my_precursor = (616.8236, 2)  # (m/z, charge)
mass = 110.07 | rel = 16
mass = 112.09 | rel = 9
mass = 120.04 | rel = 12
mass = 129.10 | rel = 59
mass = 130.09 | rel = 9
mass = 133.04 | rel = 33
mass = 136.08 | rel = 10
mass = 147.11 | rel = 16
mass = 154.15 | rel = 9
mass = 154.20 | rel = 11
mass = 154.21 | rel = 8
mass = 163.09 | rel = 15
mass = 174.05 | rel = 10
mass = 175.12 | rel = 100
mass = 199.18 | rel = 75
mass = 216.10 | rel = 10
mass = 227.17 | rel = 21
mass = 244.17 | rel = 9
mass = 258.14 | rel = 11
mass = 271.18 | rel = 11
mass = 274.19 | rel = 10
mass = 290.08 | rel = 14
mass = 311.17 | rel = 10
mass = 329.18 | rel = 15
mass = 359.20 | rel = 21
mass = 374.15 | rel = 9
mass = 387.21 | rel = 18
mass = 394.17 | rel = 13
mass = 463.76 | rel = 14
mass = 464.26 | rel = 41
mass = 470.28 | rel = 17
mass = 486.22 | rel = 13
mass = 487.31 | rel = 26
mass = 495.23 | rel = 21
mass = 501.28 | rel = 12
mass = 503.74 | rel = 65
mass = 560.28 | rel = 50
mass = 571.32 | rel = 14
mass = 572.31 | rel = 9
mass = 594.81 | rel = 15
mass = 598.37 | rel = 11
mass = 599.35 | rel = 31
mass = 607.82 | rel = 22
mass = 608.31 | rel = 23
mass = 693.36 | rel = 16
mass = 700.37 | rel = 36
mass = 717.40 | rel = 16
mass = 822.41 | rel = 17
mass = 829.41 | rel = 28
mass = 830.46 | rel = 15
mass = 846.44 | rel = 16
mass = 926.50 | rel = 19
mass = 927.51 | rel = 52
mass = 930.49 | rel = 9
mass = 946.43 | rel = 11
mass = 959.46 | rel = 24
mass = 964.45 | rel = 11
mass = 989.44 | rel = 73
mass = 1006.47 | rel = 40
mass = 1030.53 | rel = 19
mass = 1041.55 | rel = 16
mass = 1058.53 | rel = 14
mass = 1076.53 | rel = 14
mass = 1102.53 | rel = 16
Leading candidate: LLC(+57.02)ETEGRVR
Estimated probability: 0.99
Modifications: carbamidomethylation on C3 | Theoretical neutral mass: 1231.6343 Da | Mass error: -1.3 ppm | Share of listed intensity explained: 57% | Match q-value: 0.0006
Assigned peaks: imm(R-NH3) at 112.09, imm(C(cam)) at 133.04, y1 at 175.12, a2 at 199.18, b2 at 227.17, y2 at 274.19, C(+57.02)E internal at 290.08, y6++ at 359.20, b3 at 387.21, y4-NH3 at 470.28, y4 at 487.31, y8-NH3++ at 495.23, y8++ at 503.74, y9++ at 560.28, precursor-H2O++ at 607.82, precursor-NH3++ at 608.31, y6-NH3 at 700.37, y6 at 717.40, y7-NH3 at 829.41, y7 at 846.44, b8 at 959.46, y8-NH3 at 989.44, y8 at 1006.47, a9 at 1030.53, b9 at 1058.53, y9-NH3 at 1102.53

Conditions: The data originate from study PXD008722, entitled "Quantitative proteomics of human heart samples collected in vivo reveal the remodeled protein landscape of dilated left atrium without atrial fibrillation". The sample was sourced from Homo sapiens. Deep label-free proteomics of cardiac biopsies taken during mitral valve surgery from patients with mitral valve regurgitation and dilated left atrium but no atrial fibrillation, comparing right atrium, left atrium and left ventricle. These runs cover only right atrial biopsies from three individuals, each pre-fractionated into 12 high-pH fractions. The sample: material: right atrium biopsy; clinical group: mitral valve regurgitation; fraction: 12. The proteins had been digested by trypsin. The peptide ions were fragmented by HCD; the mass spectrometer was Q Exactive.